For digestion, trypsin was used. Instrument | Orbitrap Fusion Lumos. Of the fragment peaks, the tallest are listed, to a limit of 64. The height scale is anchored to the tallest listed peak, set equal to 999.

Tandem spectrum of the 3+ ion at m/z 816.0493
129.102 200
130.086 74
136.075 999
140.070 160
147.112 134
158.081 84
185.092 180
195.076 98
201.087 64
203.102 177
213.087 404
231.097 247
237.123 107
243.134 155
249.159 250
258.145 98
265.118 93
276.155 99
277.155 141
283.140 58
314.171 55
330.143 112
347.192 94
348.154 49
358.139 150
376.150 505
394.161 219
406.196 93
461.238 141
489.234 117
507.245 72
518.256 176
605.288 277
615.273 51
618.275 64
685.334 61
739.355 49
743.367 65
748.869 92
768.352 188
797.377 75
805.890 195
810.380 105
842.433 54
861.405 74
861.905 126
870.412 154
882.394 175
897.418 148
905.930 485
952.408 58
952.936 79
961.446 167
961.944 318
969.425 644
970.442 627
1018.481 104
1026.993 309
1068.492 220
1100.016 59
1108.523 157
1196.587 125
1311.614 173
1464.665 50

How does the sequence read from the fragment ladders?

The neutral mass of the precursor (m/z 816.0493, 3+) is 2445.126 Da.

y ladder (C-terminus first), start = water + proton (19.018):
y1 147.112: +128.094 = K
y2 276.155: +129.043 = E
y3 347.192: +71.037 = A
y4 461.238: +114.046 = N
y5 518.256: +57.018 = G
y6 605.288: +87.032 = S
y7 768.352: +163.064 = Y
y8 882.394: +114.042 = N
y9 969.425: +87.031 = S
y10 1068.492: +99.067 = V
y11 1196.587: +128.095 = K
y12 1311.614: +115.027 = D
Going from the last y ion to the whole peptide (MH+): 1134.52 = a gap, not read here

The b-ion series, read from the N-terminus, with a start of 1.007 (one proton):
b2 231.097: +230.090 = a gap, perhaps E + T, or M + V
b3 394.161: +163.064 = Y
b4 507.245: +113.084 = L/I

Between the cleavages of b 507.245 and y 1311.614, by the precursor mass: 628.28 = a gap, not read here

These singly charged ions give only part of the sequence: {230.090}YL{628.28}DKVSNYSGNAEK. Each L may be isoleucine.

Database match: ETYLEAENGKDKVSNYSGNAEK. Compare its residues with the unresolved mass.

The gap of 230.090 is ET, calculated 230.090.
The gap of 628.28 is EAENGK, calculated 628.282.
Whole peptide: calculated 2445.130 Da, measured 2445.126.

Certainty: 0.99
Fragment matches:
147.11,y1 +K
276.16,y2 +E
347.19,y3 +A
461.24,y4 +N
518.26,y5 +G
605.29,y6 +S
768.35,y7 +Y
882.39,y8 +N
969.43,y9 +S
1068.49,y10 +V
1196.59,y11 +K
1311.61,y12 +D
748.87,y14++ +GK
805.89,y15++ +N
870.41,y16++ +E
905.93,y17++ +A
1026.99,y19++ +LE
1108.52,y20++ +Y
231.10,b2 +ET
394.16,b3 +Y
507.25,b4 +L
739.36,b13++
129.10,y1-H2O
130.09,y1-NH3
258.15,y2-H2O
797.38,y15-NH3++
861.41,y16-H2O++
861.91,y16-NH3++
897.42,y17-NH3++
961.45,y18-H2O++
961.94,y18-NH3++
1018.48,y19-NH3++
1100.02,y20-NH3++
213.09,b2-H2O
376.15,b3-H2O
489.23,b4-H2O
618.28,b5-H2O
203.10,a2
810.38,p-NH3+++
201.09,EA internal
237.12,TY-CO internal
243.13,LE internal
249.16,YL-CO internal
265.12,TY internal
277.16,YL internal
314.17,LEA internal
406.20,YLE internal
136.08,Imm-Y